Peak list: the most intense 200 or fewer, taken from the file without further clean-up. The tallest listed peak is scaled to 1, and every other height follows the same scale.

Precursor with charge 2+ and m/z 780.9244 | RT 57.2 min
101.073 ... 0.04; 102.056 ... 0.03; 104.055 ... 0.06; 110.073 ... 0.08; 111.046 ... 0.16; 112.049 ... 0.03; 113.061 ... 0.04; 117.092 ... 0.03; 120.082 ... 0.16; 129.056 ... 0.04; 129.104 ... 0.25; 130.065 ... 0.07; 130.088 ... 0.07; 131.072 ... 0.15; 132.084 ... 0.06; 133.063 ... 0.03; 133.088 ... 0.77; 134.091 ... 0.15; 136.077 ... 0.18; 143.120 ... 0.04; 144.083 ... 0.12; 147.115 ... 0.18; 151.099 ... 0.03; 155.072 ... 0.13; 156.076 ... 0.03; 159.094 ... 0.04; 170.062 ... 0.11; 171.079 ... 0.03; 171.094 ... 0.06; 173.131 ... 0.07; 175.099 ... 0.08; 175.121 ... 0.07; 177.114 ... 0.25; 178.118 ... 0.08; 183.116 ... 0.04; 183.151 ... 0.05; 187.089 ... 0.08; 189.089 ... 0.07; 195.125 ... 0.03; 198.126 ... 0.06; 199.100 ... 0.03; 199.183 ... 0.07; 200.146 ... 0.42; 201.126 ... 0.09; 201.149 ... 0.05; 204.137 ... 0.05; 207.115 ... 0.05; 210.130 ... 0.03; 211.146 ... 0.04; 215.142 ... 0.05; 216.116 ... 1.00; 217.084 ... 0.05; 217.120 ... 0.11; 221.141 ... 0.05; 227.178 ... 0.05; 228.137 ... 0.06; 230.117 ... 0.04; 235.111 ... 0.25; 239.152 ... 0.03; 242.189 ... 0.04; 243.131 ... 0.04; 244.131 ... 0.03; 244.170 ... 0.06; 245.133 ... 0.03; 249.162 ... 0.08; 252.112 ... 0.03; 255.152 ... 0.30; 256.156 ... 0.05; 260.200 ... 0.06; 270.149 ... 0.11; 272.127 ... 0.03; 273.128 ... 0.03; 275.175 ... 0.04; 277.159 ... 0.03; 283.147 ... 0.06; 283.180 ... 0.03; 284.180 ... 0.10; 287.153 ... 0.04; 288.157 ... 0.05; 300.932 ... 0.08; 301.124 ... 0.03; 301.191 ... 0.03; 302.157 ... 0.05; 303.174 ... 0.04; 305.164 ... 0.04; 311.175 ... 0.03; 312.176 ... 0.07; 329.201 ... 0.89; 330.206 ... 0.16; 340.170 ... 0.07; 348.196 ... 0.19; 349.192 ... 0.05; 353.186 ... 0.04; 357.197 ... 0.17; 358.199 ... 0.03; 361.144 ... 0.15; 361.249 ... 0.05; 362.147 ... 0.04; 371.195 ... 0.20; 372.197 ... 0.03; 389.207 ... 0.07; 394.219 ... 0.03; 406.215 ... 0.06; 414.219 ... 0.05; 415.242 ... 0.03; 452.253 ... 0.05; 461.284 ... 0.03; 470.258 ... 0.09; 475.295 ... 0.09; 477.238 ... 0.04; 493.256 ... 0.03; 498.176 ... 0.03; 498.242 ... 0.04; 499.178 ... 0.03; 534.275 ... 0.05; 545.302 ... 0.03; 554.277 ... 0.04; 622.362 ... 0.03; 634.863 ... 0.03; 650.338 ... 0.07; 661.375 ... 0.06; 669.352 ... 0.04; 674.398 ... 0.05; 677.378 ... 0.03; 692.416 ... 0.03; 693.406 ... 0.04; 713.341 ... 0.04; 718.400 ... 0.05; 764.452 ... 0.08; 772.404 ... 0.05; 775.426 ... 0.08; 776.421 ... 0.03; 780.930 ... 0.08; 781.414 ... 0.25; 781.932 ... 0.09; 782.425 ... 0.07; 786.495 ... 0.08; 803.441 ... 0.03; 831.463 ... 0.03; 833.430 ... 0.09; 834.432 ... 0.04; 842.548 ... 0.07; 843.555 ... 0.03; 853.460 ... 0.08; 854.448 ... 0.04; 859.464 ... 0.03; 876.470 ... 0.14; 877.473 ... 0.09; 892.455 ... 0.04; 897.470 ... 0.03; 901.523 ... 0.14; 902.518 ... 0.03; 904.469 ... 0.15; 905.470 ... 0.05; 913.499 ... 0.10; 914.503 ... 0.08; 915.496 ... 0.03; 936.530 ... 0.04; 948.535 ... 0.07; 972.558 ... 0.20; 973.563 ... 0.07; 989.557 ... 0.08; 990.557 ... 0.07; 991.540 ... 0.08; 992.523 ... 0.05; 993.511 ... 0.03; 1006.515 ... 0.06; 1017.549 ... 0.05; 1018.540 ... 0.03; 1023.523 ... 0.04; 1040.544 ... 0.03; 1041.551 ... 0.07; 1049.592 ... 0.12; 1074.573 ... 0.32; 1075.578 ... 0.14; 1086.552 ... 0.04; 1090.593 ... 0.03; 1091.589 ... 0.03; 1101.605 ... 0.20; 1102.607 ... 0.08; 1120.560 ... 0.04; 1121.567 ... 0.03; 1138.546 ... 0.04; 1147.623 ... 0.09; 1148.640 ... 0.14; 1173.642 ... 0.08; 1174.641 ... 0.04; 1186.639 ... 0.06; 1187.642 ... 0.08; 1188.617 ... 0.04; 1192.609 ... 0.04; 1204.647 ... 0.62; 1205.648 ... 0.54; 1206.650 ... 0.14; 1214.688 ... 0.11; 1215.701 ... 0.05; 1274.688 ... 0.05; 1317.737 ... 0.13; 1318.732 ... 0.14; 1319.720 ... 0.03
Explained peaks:
a1	216.116
a2	329.201
y11	1204.647
y11 M+1	1205.648
y1-H2O	129.104
y1	147.115
b2	357.197
a2 M+1	330.206
y7	876.470
y11 M+2	1206.650
y12 M+1	1318.732
y12	1317.737
a1 M+1	217.120
y10	1147.623
y7 M+1	877.473
y4	475.295
y6	775.426
y8	989.557
y11-H2O M+1	1187.642
y1-NH3	130.088
y8 M+1	990.557
y5	661.375
y2	260.200
y11-H2O	1186.639
LGG internal	228.137
prec-NH3²⁺	772.404
b3	414.219
y3	361.249
imm. W	159.094
b5-H2O	554.277
b9	1086.552
y2-H2O	242.189
b2 M+1	358.199
Assignment: [+57.0215]-WLGGTLTNWNTIK [more likely than not]

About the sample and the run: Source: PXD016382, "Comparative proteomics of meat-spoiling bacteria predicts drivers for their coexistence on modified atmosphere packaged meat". The sample: material: bacterial cells; medium: meat simulation medium; time: exponential growth phase. Digested with trypsin. Fragmentation by HCD; spectra measured on Q Exactive HF-X.